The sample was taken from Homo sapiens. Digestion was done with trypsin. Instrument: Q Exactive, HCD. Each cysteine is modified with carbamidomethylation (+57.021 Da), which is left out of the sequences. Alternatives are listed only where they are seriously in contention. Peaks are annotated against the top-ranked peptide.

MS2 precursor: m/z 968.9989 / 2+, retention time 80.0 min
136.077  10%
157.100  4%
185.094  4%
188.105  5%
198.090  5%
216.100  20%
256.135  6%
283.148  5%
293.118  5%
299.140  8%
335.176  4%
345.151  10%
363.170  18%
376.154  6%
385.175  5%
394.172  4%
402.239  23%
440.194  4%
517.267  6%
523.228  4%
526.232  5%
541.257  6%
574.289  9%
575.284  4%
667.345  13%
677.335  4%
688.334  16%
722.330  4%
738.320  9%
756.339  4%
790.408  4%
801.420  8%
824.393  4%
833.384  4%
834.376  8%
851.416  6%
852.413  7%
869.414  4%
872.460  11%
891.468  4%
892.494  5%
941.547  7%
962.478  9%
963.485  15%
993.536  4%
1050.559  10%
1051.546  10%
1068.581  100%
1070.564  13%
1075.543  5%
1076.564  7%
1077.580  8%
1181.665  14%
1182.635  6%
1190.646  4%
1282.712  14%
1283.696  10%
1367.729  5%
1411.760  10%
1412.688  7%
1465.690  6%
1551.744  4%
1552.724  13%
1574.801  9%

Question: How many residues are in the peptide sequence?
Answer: It has 18 residues.

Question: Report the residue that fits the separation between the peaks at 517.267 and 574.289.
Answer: A residue mass of 57.021, that of glycine (G), matches the observed gap of 57.022.

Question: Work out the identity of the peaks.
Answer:
y4	402.239
y5	517.267
y6	574.289
y7	688.334
y8	801.420
y9	872.460
y11	1068.581
y12	1181.665
y13	1282.712
y14	1411.760
b2	216.100
b3	363.170
b4	526.232
b7	869.414
y11-NH3	1051.546
b2-H2O	198.090
b6-H2O	738.320
a2	188.105
a3	335.176
YE internal	293.118
immonium Y	136.077

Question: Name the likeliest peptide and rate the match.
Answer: NTFYETLPVAINGN(deam)GPTK, 99%

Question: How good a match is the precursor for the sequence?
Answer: That is an error of +13.1 ppm, since the calculated m/z is 968.9862.

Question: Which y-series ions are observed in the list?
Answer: y4, y5, y6, y7, y8, y9, y11, y12, y13 and y14.